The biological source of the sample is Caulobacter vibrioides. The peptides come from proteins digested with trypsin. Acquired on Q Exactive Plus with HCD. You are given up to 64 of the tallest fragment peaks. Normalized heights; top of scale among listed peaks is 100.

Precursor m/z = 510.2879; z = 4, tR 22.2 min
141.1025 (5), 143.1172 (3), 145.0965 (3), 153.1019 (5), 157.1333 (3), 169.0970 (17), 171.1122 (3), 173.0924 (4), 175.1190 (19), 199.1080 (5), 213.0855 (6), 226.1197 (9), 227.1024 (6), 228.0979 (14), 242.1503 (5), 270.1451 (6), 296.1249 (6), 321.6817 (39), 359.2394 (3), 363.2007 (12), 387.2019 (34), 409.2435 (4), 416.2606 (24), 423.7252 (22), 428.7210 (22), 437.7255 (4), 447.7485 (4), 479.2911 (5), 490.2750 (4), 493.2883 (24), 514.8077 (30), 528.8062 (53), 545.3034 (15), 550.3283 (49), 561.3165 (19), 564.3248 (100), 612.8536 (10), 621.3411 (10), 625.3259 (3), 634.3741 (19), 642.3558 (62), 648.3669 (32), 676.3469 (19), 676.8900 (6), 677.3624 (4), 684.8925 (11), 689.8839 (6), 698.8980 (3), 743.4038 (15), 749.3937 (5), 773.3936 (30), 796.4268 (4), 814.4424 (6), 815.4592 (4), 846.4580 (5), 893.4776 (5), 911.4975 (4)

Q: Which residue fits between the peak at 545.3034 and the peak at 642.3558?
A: It works out to 97.0524, which fits proline (P) (residue mass 97.0528).

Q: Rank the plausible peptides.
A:
#1 PRGPRPGVPAAAPATPEIQR: 99%

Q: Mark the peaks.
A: 175.1190 y1, 416.2606 y3, 545.3034 y4, 642.3558 y5, 321.6817 y5 2+, 743.4038 y6, 814.4424 y7, 911.4975 y8, 409.2435 b8 2+, 493.2883 b10 2+, 528.8062 b11 2+, 564.3248 b12 2+, 612.8536 b13 2+, 648.3669 b14 2+, 698.8980 b15 2+, 625.3259 y5-NH3, 363.2007 y6-H2O 2+, 796.4268 y7-H2O, 893.4776 y8-H2O, 689.8839 b15-H2O 2+, 141.1025 int. PA-CO, 145.0965 int. AT-CO, 169.0970 int. PA, 171.1122 int. TP-CO, 173.0924 int. AT, 199.1080 int. TP, 227.1024 int. PE, 242.1503 int. IQ, 270.1451 int. PAT

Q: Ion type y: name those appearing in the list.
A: y1, y3, y4, y5, y6, y7 and y8.